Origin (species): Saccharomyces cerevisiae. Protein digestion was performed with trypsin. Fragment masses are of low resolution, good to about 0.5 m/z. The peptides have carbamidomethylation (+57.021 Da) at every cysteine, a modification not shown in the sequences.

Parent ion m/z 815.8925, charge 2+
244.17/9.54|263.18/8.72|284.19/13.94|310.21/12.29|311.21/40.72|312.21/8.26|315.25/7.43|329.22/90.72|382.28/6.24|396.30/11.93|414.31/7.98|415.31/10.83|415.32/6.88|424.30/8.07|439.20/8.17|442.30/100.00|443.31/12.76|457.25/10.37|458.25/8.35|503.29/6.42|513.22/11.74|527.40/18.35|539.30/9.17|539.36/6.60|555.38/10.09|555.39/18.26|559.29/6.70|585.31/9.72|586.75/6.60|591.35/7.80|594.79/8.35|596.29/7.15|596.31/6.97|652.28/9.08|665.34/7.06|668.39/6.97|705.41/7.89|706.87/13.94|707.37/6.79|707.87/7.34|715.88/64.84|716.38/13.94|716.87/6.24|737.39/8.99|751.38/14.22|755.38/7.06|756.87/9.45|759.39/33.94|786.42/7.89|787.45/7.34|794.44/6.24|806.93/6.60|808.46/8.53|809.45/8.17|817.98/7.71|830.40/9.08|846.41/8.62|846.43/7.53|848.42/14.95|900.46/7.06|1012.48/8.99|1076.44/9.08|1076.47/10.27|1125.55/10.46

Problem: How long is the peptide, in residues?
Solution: Peptide length = 13 residues.

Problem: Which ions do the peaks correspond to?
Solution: 310.21: y2 | 457.25: y3 | 585.31: y4 | 846.41: y6 | 1076.47: y8 | 715.88: y11++ | 759.39: y12++ | 329.22: b3 | 442.30: b4 | 555.39: b5 | 439.20: y3-H2O | 311.21: b3-H2O | 424.30: b4-H2O | 414.31: a4 | 527.40: a5 | 806.93: prec-H2O++ | 443.31: b4 M+1

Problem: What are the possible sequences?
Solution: LSQIIDDNFQM(+15.99)YK
Reliability: almost certain
Competing matches: n/a

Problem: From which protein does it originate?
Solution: Vacuolar protein sorting-associated protein 35 (VPS35, P34110), residues 208 to 220.

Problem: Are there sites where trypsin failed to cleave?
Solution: Count: 0.

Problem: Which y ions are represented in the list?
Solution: y2, y3, y4, y6, y8, y11 and y12.

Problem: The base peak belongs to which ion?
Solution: That peak, m/z 442.30, is b4: the first 4 residues (LSQI), charge 1+.